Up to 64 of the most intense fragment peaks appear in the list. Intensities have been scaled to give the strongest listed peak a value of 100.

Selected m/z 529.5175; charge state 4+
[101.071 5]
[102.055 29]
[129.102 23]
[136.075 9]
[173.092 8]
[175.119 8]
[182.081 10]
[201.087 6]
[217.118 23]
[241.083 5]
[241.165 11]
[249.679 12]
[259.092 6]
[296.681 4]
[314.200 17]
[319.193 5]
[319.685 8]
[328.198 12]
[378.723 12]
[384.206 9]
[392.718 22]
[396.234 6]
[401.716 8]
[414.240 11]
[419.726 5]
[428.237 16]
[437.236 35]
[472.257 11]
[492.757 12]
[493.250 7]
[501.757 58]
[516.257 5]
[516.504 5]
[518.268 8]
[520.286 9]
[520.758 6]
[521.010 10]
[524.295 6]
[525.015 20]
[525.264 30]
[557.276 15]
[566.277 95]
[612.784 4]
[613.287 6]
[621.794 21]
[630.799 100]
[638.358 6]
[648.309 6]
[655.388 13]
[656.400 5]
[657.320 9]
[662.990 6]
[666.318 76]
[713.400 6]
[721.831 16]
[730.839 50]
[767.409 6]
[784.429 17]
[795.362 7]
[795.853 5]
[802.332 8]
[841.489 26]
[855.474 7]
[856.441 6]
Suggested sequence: KRQLEEAEEEAQRANASR
Est. probability: 99%
Elemental formula: C84H143N31O33 | Monoisotopic mass: 2114.0465 Da | Taxon: Homo sapiens | Stretches of unproven order: R2-L4, Q12-R13, A14-S17
Peak assignments: immonium Q at 101.071, immonium E at 102.055, int EA-28 at 173.092, y1 at 175.119, int EA at 201.087, int EE-18 at 241.083, int EE at 259.092, b5-18(2+) at 319.193, b5-17(2+) at 319.685, b5(2+) at 328.198, b6-17(2+) at 384.206, b6(2+) at 392.718, b3-17 at 396.234, y7(2+) at 401.716, b7-17(2+) at 419.726, b7(2+) at 428.237, y8(2+) at 437.236, b8(2+) at 492.757, y9(2+) at 501.757, y5 at 518.268, precursor-18(4+) at 525.015, precursor-17(4+) at 525.264, b9(2+) at 557.276, y10(2+) at 566.277, b10-17(2+) at 613.287, b10(2+) at 621.794, y11(2+) at 630.799, b5-17 at 638.358, b11-18(2+) at 648.309, b5 at 655.388, b11(2+) at 657.320, y17(3+) at 662.990, y12(2+) at 666.318, y13-18(2+) at 721.831, y13(2+) at 730.839, b6-17 at 767.409, b6 at 784.429, y14(2+) at 795.362, b7 at 855.474, y8-17 at 856.441

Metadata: Biological source: Homo sapiens. Acquired with HCD fragmentation.